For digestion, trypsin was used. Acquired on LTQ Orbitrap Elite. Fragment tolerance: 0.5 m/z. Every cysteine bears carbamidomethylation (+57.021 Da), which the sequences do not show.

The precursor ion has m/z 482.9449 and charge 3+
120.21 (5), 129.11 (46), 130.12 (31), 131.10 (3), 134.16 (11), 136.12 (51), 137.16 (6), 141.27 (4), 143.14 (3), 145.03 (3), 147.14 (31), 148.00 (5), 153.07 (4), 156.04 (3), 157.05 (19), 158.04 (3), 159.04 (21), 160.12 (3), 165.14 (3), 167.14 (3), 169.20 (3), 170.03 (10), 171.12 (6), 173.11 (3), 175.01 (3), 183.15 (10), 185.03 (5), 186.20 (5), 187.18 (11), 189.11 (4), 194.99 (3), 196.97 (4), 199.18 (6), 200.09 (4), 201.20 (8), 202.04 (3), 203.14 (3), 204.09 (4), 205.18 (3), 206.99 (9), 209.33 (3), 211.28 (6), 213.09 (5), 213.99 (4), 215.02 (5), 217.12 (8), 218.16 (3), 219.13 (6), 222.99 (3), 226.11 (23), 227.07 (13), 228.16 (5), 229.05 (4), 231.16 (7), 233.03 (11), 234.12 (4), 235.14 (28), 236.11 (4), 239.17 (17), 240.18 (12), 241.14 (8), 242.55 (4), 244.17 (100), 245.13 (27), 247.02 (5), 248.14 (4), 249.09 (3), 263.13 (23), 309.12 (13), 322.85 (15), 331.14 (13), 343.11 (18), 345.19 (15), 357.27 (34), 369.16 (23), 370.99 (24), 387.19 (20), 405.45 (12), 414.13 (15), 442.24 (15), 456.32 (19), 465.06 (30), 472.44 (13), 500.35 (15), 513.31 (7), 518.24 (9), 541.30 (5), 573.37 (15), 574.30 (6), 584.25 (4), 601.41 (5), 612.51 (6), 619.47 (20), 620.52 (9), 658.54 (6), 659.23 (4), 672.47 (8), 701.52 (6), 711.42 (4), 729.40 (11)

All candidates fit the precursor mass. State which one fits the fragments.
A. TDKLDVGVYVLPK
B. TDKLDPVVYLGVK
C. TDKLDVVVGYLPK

Option A: TDKLDVGVYVLPK. For the b and y ions, the match counts are 12 for A, 6 for B and 8 for C.

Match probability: 0.99
Interpreted peaks:
ion	m/z
y1-H2O+	129.11
immonium Y	136.12
y1+	147.14
a2+	189.11
b2+	217.12
y2+	244.17
b3+	345.19
y3+	357.27
y4+	456.32
b5+	573.37
b5+ M+1	574.30
y5+	619.47
y5+ M+1	620.52
b6+	672.47
b7+	729.40